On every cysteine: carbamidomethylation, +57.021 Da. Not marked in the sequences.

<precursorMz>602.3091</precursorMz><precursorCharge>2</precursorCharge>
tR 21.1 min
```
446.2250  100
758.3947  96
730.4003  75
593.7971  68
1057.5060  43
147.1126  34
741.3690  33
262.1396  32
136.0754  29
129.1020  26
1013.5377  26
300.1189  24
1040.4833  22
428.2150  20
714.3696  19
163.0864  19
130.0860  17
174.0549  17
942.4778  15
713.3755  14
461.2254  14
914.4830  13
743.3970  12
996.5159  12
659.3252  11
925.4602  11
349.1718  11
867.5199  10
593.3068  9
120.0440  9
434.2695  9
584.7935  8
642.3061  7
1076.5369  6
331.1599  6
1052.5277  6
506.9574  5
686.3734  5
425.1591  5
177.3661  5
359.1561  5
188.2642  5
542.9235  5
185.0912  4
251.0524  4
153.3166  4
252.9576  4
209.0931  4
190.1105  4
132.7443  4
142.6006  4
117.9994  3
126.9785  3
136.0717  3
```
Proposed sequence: W[Trp->Kynurenin]NRPTVPSDK
Chance of being right: 90%
Not ruled out: nothing close
Formula: C52H82N16O17
Precursor error: -0.6 ppm
Backbone bonds with an ion: 7 of 9
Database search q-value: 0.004
Source protein: VWFA domain-containing protein (Fjoh_2058, A5FI82)
Protein's organism: Flavobacterium johnsoniae
Neutral mass: 1202.604 Da
Peak identities: [(129.10, "y1-H2O"), (130.09, "y1-NH3"), (147.11, "y1"), (163.09, "a1"), (185.09, "PS internal"), (262.14, "y2"), (300.12, "PSD internal"), (331.16, "y3-H2O"), (349.17, "y3"), (428.22, "y4-H2O"), (446.23, "y4"), (461.23, "b3"), (593.31, "precursor-H2O++"), (593.80, "precursor-NH3++"), (659.33, "b5"), (730.40, "a6"), (741.37, "b6-NH3"), (743.40, "y7"), (758.39, "b6"), (914.48, "a8"), (925.46, "b8-NH3"), (942.48, "b8"), (996.52, "y9-NH3"), (1013.54, "y9"), (1040.48, "b9-NH3"), (1057.51, "b9")]

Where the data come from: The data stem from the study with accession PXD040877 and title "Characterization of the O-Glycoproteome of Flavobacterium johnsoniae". The sample was prepared from Flavobacterium johnsoniae UW101. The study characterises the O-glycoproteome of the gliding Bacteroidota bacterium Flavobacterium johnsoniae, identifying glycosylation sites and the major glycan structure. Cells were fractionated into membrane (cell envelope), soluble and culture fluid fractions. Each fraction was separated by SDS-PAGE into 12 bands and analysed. The sample: strain: UW101; extract: SDS-PAGE gel bands, trypsin digest. Digestion: trypsin. Recorded on Orbitrap Fusion Lumos.